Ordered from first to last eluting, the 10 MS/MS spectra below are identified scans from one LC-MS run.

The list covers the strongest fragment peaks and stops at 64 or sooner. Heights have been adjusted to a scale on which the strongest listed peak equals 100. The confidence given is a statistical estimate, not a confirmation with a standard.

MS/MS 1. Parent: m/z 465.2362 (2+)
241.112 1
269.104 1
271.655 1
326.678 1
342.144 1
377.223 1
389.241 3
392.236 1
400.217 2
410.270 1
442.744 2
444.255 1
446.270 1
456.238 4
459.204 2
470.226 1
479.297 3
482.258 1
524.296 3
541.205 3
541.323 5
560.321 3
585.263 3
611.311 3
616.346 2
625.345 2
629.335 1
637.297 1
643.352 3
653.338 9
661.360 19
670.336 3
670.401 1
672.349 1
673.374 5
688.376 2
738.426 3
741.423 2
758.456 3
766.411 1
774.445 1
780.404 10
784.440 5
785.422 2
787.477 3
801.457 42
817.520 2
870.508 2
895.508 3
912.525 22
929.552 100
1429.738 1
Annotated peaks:
446.270	y4
560.321	y5 +N
661.360	y6 +T
269.104	b2 +MH
271.655	y5-H2O²⁺
643.352	y6-H2O
780.404	y7-H2O
241.112	a2
456.238	parent-H2O²⁺
Possible identities:
1. MHTNALSR (confidence 90%)
Calculated mass: 928.4549 Da
Precursor mass error: +3.2 ppm
Stretches of unproven order: M1-H2, A5-R8

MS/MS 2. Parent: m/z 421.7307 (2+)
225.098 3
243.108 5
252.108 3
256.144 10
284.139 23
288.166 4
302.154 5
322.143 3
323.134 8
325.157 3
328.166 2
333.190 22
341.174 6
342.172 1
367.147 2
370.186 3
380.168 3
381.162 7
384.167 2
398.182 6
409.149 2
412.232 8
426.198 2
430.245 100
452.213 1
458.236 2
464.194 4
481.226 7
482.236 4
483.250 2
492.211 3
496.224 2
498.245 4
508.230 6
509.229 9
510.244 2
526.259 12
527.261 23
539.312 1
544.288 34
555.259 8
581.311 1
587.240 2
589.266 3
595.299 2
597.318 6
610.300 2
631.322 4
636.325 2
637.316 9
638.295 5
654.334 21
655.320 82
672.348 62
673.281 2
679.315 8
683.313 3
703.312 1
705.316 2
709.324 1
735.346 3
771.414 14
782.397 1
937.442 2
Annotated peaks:
333.190	y2 +WK
430.245	y3 +P
544.288	y4 +N
672.348	y5 +Q
771.414	y6 +V
412.232	y3-H2O
527.261	y4-NH3
655.320	y5-NH3
328.166	y5-NH3²⁺
679.315	b6-NH3
243.108	internal-QN
256.144	internal-PW-CO
284.139	internal-PW
398.182	internal-NPW
Possible identities:
1. AVQNPWK (confidence 99%)
Calculated mass: 841.4446 Da
Precursor mass error: +2.6 ppm
Stretches of unproven order: W6-K7

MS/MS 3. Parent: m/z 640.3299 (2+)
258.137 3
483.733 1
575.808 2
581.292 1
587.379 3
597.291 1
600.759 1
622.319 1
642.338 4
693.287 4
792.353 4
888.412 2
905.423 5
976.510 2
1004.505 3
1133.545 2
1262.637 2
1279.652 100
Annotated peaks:
587.379	y5
575.808	y9²⁺
693.287	b5
792.353	b6 +V
905.423	b7 +L
1004.505	b8 +V
1133.545	b9 +E
888.412	b7-NH3
976.510	a8
1279.652	parent
Possible identities:
1. EERYDVLVEK (confidence 99%)
Calculated mass: 1278.6456 Da
Precursor mass error: -0.3 ppm
Stretches of unproven order: E2-D5

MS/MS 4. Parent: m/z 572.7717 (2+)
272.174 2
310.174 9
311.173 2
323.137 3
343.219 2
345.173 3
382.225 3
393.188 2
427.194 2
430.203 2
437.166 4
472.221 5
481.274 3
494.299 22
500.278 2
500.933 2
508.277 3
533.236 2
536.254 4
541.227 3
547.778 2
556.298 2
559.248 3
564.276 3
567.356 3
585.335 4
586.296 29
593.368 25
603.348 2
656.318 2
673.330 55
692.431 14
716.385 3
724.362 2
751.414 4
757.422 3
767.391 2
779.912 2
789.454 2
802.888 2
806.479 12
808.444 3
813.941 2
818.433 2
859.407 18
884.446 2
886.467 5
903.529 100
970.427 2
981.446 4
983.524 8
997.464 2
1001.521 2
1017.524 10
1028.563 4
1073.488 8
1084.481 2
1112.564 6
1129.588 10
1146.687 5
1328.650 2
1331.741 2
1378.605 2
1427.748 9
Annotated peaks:
586.296	y5
673.330	y6 +S
859.407	y7 +W
430.203	y7²⁺
472.221	b4
559.248	b5 +S
970.427	b9
Possible identities:
1. GDLWSPEANR (confidence 90%)
Calculated mass: 1143.5309 Da
Precursor mass error: -1.8 ppm
Stretches of unproven order: G1-L3, P6-N9

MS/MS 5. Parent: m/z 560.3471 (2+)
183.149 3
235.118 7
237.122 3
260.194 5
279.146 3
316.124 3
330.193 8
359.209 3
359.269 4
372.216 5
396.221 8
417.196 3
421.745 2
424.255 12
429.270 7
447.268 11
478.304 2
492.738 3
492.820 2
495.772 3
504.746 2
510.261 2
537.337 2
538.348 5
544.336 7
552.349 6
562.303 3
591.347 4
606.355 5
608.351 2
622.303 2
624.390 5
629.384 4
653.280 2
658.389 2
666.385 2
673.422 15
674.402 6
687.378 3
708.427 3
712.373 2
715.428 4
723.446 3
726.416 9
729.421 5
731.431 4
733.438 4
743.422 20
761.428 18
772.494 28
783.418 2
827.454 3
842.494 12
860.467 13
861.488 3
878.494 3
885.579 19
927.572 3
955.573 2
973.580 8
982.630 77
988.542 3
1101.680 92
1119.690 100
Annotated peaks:
260.194	y2 +LK
359.269	y3 +V
673.422	y6 +NLS
772.494	y7 +V
885.579	y8 +I
982.630	y9 +P
235.118	b2 +HP
447.268	b4 +IV
674.402	b6 +NL
761.428	b7 +S
973.580	b9 +VL
429.270	y4-NH3
330.193	b3-H2O
743.422	b7-H2O
372.216	b7-H2O²⁺
842.494	b8-H2O
421.745	b8-H2O²⁺
955.573	b9-H2O
733.438	a7
1119.690	parent
424.255	internal-PIVN
537.337	internal-PIVNL
Possible identities:
1. HPIVNLSVLK (confidence 99%)
Calculated mass: 1118.6812 Da
Precursor mass error: -1.4 ppm
Stretches of unproven order: N5-L6

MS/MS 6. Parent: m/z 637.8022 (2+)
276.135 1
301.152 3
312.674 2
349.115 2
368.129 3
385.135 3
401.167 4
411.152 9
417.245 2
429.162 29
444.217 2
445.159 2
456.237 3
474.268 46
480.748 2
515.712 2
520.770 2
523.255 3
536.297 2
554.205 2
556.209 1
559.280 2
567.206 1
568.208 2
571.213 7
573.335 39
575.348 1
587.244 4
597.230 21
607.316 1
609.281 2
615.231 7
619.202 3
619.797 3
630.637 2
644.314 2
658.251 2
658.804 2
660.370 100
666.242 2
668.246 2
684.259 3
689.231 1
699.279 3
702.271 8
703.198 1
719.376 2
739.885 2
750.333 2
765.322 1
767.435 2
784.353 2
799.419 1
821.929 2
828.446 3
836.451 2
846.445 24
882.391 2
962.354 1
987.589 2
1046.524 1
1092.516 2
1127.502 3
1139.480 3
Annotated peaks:
417.245	y3 +LER
474.268	y4 +G
573.335	y5 +V
660.370	y6 +S
846.445	y7 +W
429.162	b4
702.271	b6 +WS
523.255	y9-NH3²⁺
411.152	b4-H2O
597.230	b5-H2O
684.259	b6-H2O
401.167	a4
Possible identities:
1. (pyro)-QTDTWSVGLER (confidence 99%)
Calculated mass: 1273.5939 Da
Precursor mass error: -3.2 ppm
Stretches of unproven order: Q1-T4, L9-R11

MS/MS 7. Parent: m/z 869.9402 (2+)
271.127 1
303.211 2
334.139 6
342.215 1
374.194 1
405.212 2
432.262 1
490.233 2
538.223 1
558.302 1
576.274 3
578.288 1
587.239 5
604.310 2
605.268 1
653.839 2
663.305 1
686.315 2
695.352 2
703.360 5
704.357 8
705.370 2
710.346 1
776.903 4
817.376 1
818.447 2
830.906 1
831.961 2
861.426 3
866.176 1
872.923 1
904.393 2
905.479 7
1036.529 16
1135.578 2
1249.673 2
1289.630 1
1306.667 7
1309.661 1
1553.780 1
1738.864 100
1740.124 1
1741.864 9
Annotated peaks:
303.211	y2 +KR
432.262	y3 +E
705.370	y5 +C(cam)I
818.447	y6 +L
905.479	y7 +S
1036.529	y8 +M
1135.578	y9 +V
1306.667	y11 +GN
653.839	y11²⁺
703.360	y12²⁺ +V
776.903	y13²⁺ +F
334.139	b3 +ADF
490.233	b5 +VG
1289.630	y11-NH3
587.239	b6-NH3
686.315	b7-NH3
904.393	b9-NH3
861.426	parent-NH3²⁺
1738.864	parent
Possible identities:
1. ADFVGNVMSLC(cam)IEKR (confidence 99%)
Calculated mass: 1737.8542 Da
Precursor mass error: +6.7 ppm
Stretches of unproven order: A1-D2, C11-I12, K14-R15

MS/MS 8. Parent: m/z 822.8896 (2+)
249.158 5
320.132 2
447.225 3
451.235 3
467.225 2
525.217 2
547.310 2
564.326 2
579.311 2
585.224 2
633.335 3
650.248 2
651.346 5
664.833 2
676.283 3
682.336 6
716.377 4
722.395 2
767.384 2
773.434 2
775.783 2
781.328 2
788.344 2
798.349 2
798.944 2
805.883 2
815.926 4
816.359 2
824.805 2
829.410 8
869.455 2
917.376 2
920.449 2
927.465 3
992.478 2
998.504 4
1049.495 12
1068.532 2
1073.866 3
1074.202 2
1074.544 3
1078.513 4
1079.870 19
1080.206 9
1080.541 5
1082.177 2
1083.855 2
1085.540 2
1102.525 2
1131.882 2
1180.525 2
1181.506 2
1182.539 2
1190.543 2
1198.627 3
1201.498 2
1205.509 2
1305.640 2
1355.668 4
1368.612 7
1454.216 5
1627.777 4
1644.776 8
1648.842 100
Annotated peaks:
682.336	y6
829.410	y7 +F
992.478	y8 +Y
1049.495	y9 +G
1180.525	y10 +M
1368.612	y12 +ST
816.359	b7
447.225	b4-H2O
798.349	b7-H2O
249.158	a2
Possible identities:
1. YISTMGYFDASYVK (confidence 90%)
Calculated mass: 1643.7541 Da
Precursor mass error: +6.4 ppm
Stretches of unproven order: Y1-I2, S3-T4, D9-K14

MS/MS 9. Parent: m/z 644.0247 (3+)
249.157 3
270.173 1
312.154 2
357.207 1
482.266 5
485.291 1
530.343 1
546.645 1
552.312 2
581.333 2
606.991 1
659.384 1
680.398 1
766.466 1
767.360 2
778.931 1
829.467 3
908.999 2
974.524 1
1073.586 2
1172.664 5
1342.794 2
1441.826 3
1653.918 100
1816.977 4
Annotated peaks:
530.343	y4
659.384	y5 +E
974.524	y8 +TDV
1073.586	y9 +V
1172.664	y10 +V
1342.794	y12 +AV
1441.826	y13 +V
778.931	y14²⁺ +D
1653.918	y15 +P
1816.977	y16 +Y
908.999	y16²⁺
249.157	a2
312.154	internal-PDV
581.333	internal-PDVAVV
Possible identities:
1. LYPDVAVVVTDVENLKR (confidence 99%)
Calculated mass: 1929.0571 Da
Precursor mass error: -2.5 ppm
Stretches of unproven order: A6-V7, T10-V12, N14-R17

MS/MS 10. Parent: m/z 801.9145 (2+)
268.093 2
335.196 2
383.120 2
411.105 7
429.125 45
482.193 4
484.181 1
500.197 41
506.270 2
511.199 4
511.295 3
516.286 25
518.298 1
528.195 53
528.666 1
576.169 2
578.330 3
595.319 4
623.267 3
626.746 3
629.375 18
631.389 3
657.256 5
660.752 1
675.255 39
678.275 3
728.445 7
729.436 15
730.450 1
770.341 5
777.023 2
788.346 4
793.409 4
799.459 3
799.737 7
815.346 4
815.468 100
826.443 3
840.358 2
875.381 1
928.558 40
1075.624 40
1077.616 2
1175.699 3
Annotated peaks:
516.286	y4
629.375	y5 +L
728.445	y6 +V
815.468	y7 +S
928.558	y8 +I
1075.624	y9 +F
429.125	b4
528.195	b5 +V
675.255	b6 +F
788.346	b7 +I
875.381	b8 +S
657.256	b6-H2O
770.341	b7-H2O
500.197	a5
793.409	parent-NH3²⁺
Possible identities:
1. (pyro)-QSDDVFISVLNNLR (confidence 99%)
Calculated mass: 1601.8049 Da
Precursor mass error: +5.9 ppm
Stretches of unproven order: Q1-D4, N11-R14

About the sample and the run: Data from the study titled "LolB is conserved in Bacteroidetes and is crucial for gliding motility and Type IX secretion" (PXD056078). Sample from Flavobacterium johnsoniae. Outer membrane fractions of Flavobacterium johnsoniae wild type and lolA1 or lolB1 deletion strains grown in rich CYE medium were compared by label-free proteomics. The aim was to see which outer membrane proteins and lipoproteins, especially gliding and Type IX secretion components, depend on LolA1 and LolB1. Proteins were proteolysed with trypsin. Mass spectrometer: timsTOF Pro.